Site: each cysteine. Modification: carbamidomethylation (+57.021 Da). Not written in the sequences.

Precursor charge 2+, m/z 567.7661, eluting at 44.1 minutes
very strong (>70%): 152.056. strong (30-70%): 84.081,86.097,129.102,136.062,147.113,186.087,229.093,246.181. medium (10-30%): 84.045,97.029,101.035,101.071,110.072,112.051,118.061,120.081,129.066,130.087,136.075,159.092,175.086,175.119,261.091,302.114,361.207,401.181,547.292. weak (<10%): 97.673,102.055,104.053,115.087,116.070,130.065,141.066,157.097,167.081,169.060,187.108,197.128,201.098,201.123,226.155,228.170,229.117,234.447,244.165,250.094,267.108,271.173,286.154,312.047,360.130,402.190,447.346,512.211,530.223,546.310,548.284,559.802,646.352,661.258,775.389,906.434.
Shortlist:
1. [Carbamyl]-GQMEVWDVK [secure]
Theoretical neutral mass: 1133.5175 Da
Precursor error: +0.1 ppm
Share of listed intensity explained: 40%
Backbone bonds with an ion: 8 of 8
From protein: Eukaryotic translation initiation factor 2A (EIF2A, Q9BY44)
Residues: 339-347
Order not shown by the fragments: none
What each peak is: 84.045 imm E-H2O, 84.081 imm K-NH3, 101.035 b1, 101.071 imm Q, 102.055 imm E, 104.053 imm M, 129.102 y1-H2O, 130.087 y1-NH3, 147.113 y1, 159.092 imm W, 201.098 a2, 228.170 y2-H2O, 229.093 b2, 246.181 y2, 360.130 b3, 361.207 y3, 401.181 internal VWD, 530.223 internal EVWD, 547.292 y4, 646.352 y5, 775.389 y6, 906.434 y7

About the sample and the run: Species: Homo sapiens. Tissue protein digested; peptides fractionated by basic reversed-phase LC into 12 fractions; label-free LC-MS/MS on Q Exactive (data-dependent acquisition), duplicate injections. Sample conditions: material: lung tissue; clinical group: lung squamous cell carcinoma tumor; method: label-free LC-MS/MS, Q Exactive, basic reversed-phase fractionation; fraction: bRPLC fraction 05. Digestion enzyme: trypsin. The data were collected using HCD fragmentation.